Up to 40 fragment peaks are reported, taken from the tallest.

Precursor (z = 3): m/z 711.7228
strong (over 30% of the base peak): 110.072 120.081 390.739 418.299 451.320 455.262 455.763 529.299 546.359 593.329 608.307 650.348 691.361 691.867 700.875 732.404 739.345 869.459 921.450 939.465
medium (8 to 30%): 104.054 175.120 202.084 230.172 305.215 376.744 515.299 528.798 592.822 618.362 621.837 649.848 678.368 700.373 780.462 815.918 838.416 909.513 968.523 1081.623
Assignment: [TMTpro]-DMGMVTILVHNTASALR
Confidence: high, 99%
Modified residues: a TMTpro tag on the N-terminus | Matched intensity: 38% | Backbone bonds with an ion: 10 of 16 | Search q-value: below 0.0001 | Taxon: Mus musculus | Observed mass: 2132.147 Da | Order taken from the database: D1-G3, T12-L16
Assigned peaks:
imm M: 104.054
imm H: 110.072
y(1): 175.120
intact tag: 305.215
b(3): 608.307
y(6): 618.362
y(7): 732.404
b(4): 739.345
b(5): 838.416
y(8): 869.459
b(6)-H2O: 921.450
b(6): 939.465
y(9): 968.523
y(10): 1081.623

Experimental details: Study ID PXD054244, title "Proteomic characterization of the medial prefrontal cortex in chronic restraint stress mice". The sample derives from Mus musculus. Cleavage enzyme: trypsin. The data come from Orbitrap Fusion Lumos.